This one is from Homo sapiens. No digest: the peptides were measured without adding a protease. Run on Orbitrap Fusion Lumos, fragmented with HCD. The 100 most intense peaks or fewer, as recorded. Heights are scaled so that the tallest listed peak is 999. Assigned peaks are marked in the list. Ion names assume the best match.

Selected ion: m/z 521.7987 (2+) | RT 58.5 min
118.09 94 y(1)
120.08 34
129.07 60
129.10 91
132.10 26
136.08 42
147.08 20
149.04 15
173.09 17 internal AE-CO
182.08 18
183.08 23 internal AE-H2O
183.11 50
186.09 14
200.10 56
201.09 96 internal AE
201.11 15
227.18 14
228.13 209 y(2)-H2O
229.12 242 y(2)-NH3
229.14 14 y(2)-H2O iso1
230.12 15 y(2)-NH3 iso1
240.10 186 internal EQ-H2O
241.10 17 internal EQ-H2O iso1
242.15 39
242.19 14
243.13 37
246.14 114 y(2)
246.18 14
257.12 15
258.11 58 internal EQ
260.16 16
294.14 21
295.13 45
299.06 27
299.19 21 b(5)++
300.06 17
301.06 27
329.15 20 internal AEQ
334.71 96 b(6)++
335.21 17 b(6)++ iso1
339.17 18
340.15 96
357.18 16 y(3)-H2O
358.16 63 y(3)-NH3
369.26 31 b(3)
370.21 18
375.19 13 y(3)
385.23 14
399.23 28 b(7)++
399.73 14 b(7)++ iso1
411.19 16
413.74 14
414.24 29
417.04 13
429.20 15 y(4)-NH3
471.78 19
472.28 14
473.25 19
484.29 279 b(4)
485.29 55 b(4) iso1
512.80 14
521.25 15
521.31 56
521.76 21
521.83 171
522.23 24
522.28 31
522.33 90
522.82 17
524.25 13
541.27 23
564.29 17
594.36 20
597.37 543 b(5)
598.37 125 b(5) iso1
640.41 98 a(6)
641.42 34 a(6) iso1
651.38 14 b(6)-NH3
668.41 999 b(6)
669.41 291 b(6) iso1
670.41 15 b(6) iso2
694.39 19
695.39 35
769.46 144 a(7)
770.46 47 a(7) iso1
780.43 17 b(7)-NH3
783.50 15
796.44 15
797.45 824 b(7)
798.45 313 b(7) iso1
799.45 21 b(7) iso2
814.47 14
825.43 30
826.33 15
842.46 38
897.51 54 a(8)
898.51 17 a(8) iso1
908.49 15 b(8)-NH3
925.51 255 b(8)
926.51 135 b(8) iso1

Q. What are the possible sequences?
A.
#1 RVLDLAEQV - high

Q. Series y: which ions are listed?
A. y1, y2 and y3.

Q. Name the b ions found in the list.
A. b3, b4, b5, b6, b7 and b8.

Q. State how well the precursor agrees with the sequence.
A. m/z (calc) = 521.7982; error = +0.9 ppm.

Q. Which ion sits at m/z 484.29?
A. The peak at m/z 484.29 comes from b(4), that is, the first 4 residues (RVLD), charge 1+.